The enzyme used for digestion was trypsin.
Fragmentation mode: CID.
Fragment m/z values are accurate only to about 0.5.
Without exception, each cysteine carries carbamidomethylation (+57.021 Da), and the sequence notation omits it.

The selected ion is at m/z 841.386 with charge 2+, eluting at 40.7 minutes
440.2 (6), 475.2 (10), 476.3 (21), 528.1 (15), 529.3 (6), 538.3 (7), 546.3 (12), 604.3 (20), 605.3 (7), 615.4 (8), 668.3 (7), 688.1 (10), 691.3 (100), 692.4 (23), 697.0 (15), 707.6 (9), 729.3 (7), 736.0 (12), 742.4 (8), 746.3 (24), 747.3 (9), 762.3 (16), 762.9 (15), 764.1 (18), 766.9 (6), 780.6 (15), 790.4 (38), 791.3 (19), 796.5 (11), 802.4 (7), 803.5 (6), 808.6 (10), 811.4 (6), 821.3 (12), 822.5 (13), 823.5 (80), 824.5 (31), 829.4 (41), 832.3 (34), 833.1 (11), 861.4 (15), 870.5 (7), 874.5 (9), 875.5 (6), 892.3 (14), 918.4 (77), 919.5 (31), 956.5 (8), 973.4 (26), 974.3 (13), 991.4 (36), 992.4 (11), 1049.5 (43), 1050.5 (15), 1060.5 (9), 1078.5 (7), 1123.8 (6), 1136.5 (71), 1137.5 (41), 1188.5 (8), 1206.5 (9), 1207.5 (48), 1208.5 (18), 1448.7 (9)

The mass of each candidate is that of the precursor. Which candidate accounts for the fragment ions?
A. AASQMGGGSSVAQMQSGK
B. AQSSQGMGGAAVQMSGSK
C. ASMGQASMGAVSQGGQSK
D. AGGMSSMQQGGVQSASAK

(C)
Per candidate, the matched b and y ions number 3 for A, 7 for B, 21 for C and 3 for D.

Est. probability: 99%
Matched peaks: b5 at 475.2; y5 at 476.3; b6-H2O at 528.1; b6 at 546.3; y6 at 604.3; y14(2+) at 668.3; y7 at 691.3; y7+i at 692.4; y15(2+) at 697.0; b8-H2O at 746.3; y16(2+) at 762.3; b8 at 764.1; y8 at 790.4; y8+i at 791.3; b9 at 821.3; parent-H2O(2+) at 832.3; y9 at 861.4; b10 at 892.3; y10 at 918.4; y10+i at 919.5; b11-H2O at 973.4; b11 at 991.4; b11+i at 992.4; y11 at 1049.5; y11+i at 1050.5; b12-H2O at 1060.5; b12 at 1078.5; y12 at 1136.5; y12+i at 1137.5; b13-H2O at 1188.5; b13 at 1206.5; y13 at 1207.5; y13+i at 1208.5; b16 at 1448.7